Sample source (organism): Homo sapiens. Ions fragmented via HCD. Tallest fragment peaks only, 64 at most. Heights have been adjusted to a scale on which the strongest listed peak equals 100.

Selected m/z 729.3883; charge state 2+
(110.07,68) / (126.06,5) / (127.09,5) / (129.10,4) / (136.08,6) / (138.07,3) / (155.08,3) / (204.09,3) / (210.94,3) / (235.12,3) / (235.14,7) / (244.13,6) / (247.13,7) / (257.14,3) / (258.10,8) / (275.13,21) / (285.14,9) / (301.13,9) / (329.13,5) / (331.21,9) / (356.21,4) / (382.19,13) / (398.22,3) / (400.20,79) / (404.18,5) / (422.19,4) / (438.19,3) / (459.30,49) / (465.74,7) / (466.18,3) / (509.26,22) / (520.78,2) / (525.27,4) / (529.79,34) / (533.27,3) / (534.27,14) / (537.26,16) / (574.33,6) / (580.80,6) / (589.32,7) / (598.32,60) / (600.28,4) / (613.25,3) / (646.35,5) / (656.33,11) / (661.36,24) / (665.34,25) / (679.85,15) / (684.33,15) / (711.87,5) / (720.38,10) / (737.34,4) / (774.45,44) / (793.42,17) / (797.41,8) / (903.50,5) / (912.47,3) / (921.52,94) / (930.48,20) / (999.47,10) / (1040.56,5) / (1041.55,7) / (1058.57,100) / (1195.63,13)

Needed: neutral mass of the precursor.
Subtract 1.00728 from the m/z and multiply the result by 2: 1456.762 Da.

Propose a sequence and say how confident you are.
VYHHFISDGVRK
Confidence in the match: 99%

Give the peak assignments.
459.30 is y4, 574.33 is y5, 661.36 is y6, 774.45 is y7, 921.52 is y8, 1058.57 is y9, 529.79 is y9++, 1195.63 is y10, 598.32 is y10++, 679.85 is y11++, 400.20 is b3, 537.26 is b4, 684.33 is b5, 797.41 is b6, 999.47 is b8, 656.33 is b11++, 129.10 is y1-H2O, 903.50 is y8-H2O, 1040.56 is y9-H2O, 1041.55 is y9-NH3, 520.78 is y9-H2O++, 589.32 is y10-H2O++, 382.19 is b3-H2O, 235.14 is a2, 509.26 is a4, 720.38 is prec-H2O++, 247.13 is internal HH-CO, 257.14 is internal HF-CO, 275.13 is internal HH, 285.14 is internal HF, 301.13 is internal YH, 398.22 is internal HFI, 422.19 is internal HHF, 438.19 is internal YHH, 110.07 is imm H, 136.08 is imm Y

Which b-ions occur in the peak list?
b3, b4, b5, b6, b8 and b11.

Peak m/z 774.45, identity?
The signal at m/z 774.45 is annotated y7: the last 7 residues (ISDGVRK), charge 1+.